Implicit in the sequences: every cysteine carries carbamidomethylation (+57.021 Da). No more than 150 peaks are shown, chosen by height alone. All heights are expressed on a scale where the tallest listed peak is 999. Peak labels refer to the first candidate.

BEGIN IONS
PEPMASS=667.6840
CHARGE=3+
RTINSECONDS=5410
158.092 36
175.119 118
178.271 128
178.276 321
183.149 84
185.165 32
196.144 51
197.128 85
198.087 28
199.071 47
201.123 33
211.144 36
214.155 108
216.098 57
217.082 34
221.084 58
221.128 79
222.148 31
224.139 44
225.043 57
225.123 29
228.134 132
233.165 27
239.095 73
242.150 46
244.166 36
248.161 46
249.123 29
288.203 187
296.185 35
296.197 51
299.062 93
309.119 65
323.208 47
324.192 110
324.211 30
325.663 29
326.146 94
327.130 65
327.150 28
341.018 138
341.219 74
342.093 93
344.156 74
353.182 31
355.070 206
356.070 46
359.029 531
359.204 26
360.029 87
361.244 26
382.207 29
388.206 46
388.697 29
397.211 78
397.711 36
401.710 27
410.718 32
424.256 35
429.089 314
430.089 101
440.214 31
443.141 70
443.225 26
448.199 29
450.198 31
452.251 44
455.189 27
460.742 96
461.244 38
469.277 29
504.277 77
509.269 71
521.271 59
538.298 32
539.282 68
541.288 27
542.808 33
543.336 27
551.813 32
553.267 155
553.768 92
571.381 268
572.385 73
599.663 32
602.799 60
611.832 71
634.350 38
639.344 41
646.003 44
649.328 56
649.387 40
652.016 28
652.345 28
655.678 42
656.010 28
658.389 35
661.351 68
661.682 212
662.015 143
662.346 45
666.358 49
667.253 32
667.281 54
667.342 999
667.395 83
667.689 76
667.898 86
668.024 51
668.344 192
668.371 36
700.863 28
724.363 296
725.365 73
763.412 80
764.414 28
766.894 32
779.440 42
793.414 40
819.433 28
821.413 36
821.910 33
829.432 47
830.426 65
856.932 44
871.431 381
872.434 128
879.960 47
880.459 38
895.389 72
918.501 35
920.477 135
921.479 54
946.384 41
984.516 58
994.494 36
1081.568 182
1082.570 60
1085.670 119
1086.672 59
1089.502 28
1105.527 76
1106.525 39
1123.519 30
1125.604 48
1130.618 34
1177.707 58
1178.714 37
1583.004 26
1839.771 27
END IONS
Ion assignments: none made
Match: not identified
Precursor neutral mass: 2000.030 Da

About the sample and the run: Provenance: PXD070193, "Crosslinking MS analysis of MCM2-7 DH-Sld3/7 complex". The specimen is from Saccharomyces cerevisiae. Sample details: run type: fraction series; material: purified MCM2-7 double hexamer-Sld3/Sld7 protein complex; treatment: BS3 crosslinking; dose: 5 mM BS3; extract: tryptic peptides, size exclusion enriched crosslinked peptides; fraction: SEC fraction 9. Digestion: trypsin. Run on Orbitrap Fusion Lumos.